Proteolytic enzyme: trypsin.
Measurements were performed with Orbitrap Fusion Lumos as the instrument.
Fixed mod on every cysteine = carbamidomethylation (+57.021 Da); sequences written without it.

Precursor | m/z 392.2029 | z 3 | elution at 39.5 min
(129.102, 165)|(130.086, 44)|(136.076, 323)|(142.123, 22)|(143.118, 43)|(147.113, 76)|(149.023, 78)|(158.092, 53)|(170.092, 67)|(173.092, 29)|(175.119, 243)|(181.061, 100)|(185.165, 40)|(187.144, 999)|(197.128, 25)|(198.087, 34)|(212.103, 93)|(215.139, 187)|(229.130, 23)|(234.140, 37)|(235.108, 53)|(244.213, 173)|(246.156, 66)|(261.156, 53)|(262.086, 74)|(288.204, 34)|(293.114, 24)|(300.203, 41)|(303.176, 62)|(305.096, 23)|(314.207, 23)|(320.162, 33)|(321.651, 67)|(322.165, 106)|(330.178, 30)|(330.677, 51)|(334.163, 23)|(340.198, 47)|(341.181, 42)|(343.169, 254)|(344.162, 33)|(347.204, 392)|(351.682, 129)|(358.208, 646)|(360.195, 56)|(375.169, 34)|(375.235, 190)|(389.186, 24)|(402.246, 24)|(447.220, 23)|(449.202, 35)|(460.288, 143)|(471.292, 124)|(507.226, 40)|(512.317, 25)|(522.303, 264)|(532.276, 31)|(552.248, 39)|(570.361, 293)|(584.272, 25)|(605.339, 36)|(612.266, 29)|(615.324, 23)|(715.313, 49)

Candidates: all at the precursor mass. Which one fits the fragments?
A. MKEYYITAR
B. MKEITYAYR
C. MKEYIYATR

A (MKEYYITAR). b and y ions matched: 7 for A, 2 for B and 4 for C.

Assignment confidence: 0.99
Identified fragments: y1 (175.119); y2 (246.156); y3 (347.204); y4 (460.288); b3 (389.186); b4 (552.248); b5 (715.313); y1-NH3 (158.092); y2-NH3 (229.130); y3-NH3 (330.178); y5-H2O (605.339); y5-H2O++ (303.176); int. KEYY (584.272); imm(Y) (136.076)
Probably co-isolated: TIVLPNK [z=2] - y1 (147.113); b2 (215.139); y2 (261.156); b3 (314.207); y3 (358.208); y4 (471.292); y5 (570.361)